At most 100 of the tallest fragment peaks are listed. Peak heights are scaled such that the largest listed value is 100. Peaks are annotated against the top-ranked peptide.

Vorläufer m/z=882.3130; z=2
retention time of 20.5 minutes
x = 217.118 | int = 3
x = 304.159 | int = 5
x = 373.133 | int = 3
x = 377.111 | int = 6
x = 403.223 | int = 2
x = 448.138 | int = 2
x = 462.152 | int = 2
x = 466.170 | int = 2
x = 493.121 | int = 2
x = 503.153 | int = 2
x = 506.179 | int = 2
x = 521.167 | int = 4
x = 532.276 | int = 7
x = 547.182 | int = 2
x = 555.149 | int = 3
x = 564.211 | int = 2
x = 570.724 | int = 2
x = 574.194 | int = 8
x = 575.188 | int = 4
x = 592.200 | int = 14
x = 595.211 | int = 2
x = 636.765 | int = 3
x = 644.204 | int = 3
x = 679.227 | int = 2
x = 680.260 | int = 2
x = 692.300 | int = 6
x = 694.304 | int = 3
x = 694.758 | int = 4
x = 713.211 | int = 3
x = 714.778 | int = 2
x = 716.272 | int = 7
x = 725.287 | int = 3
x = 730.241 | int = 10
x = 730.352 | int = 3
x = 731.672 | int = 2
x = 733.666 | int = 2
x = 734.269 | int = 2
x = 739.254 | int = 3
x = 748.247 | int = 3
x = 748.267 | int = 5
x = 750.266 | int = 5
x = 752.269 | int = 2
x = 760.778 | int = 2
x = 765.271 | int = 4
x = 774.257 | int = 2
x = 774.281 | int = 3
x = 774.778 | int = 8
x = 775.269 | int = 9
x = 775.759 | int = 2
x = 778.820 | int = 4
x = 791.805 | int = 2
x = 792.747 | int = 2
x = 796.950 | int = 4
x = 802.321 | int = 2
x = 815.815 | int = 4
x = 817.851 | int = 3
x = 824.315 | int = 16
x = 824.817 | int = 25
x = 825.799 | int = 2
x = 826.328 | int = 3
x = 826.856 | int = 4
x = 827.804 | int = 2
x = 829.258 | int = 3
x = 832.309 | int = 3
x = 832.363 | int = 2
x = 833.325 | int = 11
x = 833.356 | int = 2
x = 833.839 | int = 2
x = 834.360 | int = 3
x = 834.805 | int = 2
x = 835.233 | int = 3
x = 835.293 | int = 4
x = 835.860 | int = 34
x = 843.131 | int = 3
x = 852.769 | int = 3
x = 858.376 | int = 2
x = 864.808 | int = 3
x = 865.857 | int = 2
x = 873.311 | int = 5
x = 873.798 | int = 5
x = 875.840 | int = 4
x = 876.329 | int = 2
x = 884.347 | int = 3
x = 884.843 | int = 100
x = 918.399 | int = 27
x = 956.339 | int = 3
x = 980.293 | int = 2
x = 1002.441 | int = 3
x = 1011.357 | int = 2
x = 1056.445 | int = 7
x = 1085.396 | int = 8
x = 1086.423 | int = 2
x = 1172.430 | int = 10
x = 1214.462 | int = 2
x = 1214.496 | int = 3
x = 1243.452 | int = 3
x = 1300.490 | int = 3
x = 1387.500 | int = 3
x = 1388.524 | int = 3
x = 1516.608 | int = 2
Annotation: 304.159 = y2 +ER, 403.223 = y3 +V, 532.276 = y4 +E, 692.300 = y5 +C[Carbamidomethyl], 918.399 = y7 +PE, 1085.396 = y8 +S[Phospho], 1172.430 = y9 +S, 1243.452 = y10 +A, 1300.490 = y11 +G, 1387.500 = y12 +S, 774.281 = y13++ +C[Carbamidomethyl], 377.111 = b3 +SEC[Carbamidomethyl], 521.167 = b5 +SG, 592.200 = b6 +A, 679.227 = b7 +S, 725.287 = y13-H3PO4++, 765.271 = y13-H2O++, 503.153 = b5-H2O, 574.194 = b6-H2O, 748.247 = b8-H3PO4, 833.325 = precursor-H3PO4++, 873.311 = precursor-H2O++, 873.798 = precursor-NH3++
Rank 1: SEC[Carbamidomethyl]SGASS[Phospho]PEC[Carbamidomethyl]EVER
Certainty: 0.99
Modified residues: carbamidomethylation on C3, phosphorylation on S8 and carbamidomethylation on C11 | Mass error: -3.5 ppm | Matched intensity: 27% | Cleavages seen: 11 of 14 | Stretches of unproven order: S1-E2, P9-E10, E14-R15

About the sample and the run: Organism of origin: Homo sapiens. The peptides come from proteins digested with trypsin. MS/MS acquired on autoflex.